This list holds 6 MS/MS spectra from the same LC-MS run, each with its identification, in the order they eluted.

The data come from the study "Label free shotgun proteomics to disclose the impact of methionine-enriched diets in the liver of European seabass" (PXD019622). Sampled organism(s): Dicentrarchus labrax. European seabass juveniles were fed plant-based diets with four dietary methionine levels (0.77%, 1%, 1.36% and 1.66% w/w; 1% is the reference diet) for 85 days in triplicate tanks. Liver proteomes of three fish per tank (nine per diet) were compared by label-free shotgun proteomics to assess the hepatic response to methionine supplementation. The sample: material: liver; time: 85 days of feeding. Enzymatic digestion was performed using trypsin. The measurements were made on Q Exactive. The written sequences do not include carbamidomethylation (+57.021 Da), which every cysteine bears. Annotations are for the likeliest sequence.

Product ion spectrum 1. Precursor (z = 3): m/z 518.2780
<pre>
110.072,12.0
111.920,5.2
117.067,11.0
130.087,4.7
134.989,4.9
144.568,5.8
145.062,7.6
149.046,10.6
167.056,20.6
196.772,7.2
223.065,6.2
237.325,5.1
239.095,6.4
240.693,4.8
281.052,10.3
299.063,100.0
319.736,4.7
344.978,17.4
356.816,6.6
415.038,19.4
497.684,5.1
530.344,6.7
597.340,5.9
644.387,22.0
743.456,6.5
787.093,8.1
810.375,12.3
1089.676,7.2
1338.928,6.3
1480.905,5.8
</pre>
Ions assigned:
- y5, 644.387
- b9, 810.375
- imm(H), 110.072
- a2, 117.067
- b2, 145.062
- y4, 530.344
- y6, 743.456
- y10^2+, 597.340
- y1-NH3, 130.087
First choice: SGGASHAELVNNLRK, good, 90%
Error: +0.3 ppm; Cleavages seen: 5 of 14; Observed mass: 1551.812 Da

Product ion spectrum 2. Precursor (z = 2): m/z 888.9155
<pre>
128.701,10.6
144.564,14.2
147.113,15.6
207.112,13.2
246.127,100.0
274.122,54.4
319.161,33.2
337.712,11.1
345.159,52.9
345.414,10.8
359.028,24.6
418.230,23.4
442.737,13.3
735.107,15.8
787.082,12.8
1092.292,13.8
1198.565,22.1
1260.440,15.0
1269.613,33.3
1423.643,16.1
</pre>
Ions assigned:
- a2, 246.127
- b2, 274.122
- b3, 345.159
- y12, 1269.613
- y3, 319.161
- y4, 418.230
- y11, 1198.565
- y1, 147.113
First choice: CIAYAESHDQALVGDK, good, 90%
Error: +0.9 ppm; Cleavages seen: 7 of 15; Observed mass: 1775.816 Da

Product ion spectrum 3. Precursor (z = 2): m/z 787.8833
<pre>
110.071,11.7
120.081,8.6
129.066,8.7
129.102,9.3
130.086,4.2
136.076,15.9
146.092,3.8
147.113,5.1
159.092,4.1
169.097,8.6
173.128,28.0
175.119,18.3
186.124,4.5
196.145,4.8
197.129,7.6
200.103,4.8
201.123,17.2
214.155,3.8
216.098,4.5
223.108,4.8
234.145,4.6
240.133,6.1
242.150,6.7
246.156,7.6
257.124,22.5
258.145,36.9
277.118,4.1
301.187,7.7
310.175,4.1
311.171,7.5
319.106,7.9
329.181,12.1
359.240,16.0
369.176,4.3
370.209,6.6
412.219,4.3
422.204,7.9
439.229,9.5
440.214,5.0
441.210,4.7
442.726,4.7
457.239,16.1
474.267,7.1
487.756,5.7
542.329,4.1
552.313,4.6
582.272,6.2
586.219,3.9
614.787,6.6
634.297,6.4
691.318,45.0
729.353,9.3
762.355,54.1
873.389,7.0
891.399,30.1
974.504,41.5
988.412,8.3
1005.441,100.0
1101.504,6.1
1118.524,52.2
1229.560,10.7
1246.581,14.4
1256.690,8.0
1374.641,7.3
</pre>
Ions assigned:
- y9, 1005.441
- y7, 762.355
- y10, 1118.524
- y6, 691.318
- b3, 258.145
- y8, 891.399
- a2, 173.128
- int(GAQ), 257.124
- y1, 175.119
- b2, 201.123
- b5, 457.239
- y3, 359.240
- y11, 1246.581
- b4, 329.181
- y11-NH3, 1229.560
- b5-H2O, 439.229
- int(GA), 129.066
- y9-NH3, 988.412
- a4, 301.187
- y2, 246.156
- b4-H2O, 311.171
- y13, 1374.641
- y4, 474.267
- y8-H2O, 873.389
- int(QI), 242.150
- y11-H2O^2+, 614.787
- int(GAQI), 370.209
- y5, 634.297
- b11, 1101.504
- b3-H2O, 240.133
- b5-NH3, 440.214
- int(AQ), 200.103
- b6-H2O, 552.313
- int(SGA), 216.098
- int(QI-CO), 214.155
First choice: LSGAQINEAGCDLAR, firm, 99%
Error: +0.1 ppm; Cleavages seen: 13 of 14; Observed mass: 1573.752 Da

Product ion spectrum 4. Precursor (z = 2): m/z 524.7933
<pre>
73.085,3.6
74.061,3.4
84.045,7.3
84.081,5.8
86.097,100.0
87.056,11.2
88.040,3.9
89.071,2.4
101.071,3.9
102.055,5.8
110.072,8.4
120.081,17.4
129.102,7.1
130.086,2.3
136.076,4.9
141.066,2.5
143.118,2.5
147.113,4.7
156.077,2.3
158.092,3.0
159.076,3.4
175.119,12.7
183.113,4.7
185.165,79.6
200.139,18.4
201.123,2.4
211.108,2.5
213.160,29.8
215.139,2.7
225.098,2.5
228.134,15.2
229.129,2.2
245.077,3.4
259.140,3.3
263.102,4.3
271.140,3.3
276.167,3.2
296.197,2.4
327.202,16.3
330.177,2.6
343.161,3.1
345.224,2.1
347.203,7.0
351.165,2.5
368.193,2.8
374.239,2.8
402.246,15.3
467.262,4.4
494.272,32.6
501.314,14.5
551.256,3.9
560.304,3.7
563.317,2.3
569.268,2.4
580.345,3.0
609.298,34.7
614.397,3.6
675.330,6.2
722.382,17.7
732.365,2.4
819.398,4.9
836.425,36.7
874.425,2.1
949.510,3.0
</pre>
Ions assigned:
- imm(L/I), 86.097
- a2, 185.165
- y7, 836.425
- y5, 609.298
- y4, 494.272
- b2, 213.160
- int(LN-CO), 200.139
- y6, 722.382
- imm(F), 120.081
- b3, 327.202
- int(LN), 228.134
- y1, 175.119
- imm(N), 87.056
- y3, 347.203
- y7-NH3, 819.398
- int(DF), 263.102
- imm(D), 88.040
- imm(T), 74.061
- y2-NH3, 259.140
- y2, 276.167
- int(NID), 343.161
- y1-NH3, 158.092
- y8, 949.510
- y3-NH3, 330.177
First choice: VLNIDFATR, firm, 99%
Error: +0.7 ppm; Cleavages seen: 8 of 8; Observed mass: 1047.572 Da
Likely co-fragmented peptide: HSGSVTFDEIVGVAR (3+), giving b2 225.098, y3 345.224, y4 402.246, y5 501.314, b6 569.268, y6 614.397

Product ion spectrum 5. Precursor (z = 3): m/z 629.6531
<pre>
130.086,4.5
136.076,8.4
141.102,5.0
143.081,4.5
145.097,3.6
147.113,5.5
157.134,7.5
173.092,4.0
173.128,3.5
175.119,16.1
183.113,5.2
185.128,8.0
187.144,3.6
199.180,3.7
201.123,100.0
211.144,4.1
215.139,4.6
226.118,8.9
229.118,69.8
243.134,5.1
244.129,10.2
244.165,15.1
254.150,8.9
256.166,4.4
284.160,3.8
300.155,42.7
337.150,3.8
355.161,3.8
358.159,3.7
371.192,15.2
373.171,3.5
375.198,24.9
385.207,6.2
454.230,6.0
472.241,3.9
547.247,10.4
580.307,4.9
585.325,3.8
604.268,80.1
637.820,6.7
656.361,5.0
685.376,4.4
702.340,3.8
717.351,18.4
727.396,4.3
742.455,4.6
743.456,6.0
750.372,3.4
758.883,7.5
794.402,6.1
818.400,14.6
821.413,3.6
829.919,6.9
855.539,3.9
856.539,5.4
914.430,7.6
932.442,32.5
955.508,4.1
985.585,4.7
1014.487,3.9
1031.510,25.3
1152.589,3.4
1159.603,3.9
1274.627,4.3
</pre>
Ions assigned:
- a2, 201.123
- y6, 604.268
- b2, 229.118
- b3, 300.155
- y9, 932.442
- y10, 1031.510
- y3, 375.198
- y7, 717.351
- y1, 175.119
- b4, 371.192
- y8, 818.400
- y5, 547.247
- int(DK), 244.129
- int(LA), 185.128
- y9-H2O, 914.430
- y14^2+, 758.883
- int(LA-CO), 157.134
- y16^2+, 829.919
- y12^2+, 637.820
- int(AALE), 385.207
- y15^2+, 794.402
- int(LE), 243.134
- y11^2+, 580.307
- int(TL), 215.139
- int(AA), 143.081
- int(LAA), 256.166
- y12, 1274.627
- b9, 955.508
- int(EDKV), 472.241
- y10-NH3, 1014.487
- y11, 1159.603
- y13^2+, 702.340
- int(EDK-H2O), 355.161
- int(LED), 358.159
- y16-NH3^2+, 821.413
- int(TL-CO), 187.144
- int(EDK), 373.171
- y14-NH3^2+, 750.372
- b11-H2O, 1152.589
First choice: DLAALEDKVNTLGGDAER, firm, 99%
Error: -0.4 ppm; Cleavages seen: 14 of 17; Observed mass: 1885.937 Da

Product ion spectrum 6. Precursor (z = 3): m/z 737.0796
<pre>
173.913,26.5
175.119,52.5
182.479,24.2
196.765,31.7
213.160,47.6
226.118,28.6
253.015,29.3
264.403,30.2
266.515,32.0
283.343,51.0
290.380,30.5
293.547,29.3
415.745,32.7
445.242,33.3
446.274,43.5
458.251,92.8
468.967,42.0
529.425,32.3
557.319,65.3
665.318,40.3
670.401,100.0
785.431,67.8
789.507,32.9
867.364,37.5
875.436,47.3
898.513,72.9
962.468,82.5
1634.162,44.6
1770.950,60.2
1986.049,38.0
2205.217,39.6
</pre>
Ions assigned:
- y5, 670.401
- y3, 458.251
- y7, 898.513
- y6, 785.431
- y4, 557.319
- y1, 175.119
- b2, 213.160
First choice: LVLDTVNEVGSALLDLVPWR, good, 90%
Error: +0.7 ppm; Cleavages seen: 7 of 19; Observed mass: 2208.217 Da